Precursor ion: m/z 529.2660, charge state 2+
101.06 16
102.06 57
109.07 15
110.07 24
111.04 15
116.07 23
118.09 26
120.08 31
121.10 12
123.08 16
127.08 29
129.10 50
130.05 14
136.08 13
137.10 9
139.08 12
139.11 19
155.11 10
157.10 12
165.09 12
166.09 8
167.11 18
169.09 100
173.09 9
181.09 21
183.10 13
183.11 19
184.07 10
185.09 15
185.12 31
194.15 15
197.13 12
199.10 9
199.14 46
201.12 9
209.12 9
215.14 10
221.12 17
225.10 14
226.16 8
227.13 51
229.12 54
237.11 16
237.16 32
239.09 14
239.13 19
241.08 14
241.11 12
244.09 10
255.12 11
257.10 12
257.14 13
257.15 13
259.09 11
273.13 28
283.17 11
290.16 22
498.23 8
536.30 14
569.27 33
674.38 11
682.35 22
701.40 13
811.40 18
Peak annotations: y1 +V 118.09, b2 +SH 225.10, b5 +TTA 498.23, b6 +A 569.27, b7 +L 682.35, b8 +E 811.40, y2-H2O 229.12, imm(E) 102.06, imm(H) 110.07
Assignment: SHTTAALEEV
Match probability: 99%
Alternatives: n/a
Explained intensity: 20% | Bond coverage: 6 of 9 | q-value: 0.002 | Protein: Reticulon-3 (Rtn3, Q9ES97) | Location: 303-312

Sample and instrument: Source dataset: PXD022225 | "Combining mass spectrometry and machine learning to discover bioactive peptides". Sample species: Mus musculus. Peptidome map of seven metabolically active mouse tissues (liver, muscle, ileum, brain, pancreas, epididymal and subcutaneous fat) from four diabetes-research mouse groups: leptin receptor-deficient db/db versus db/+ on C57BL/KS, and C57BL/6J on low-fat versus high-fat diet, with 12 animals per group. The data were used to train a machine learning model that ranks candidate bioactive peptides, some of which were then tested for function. Sample conditions: material: brain; strain: C57BL/KS; genotype: Lepr db/+; health: lean control; time: age 15 weeks. Digestion: none; peptides measured without protease treatment. Peptides were fragmented with HCD.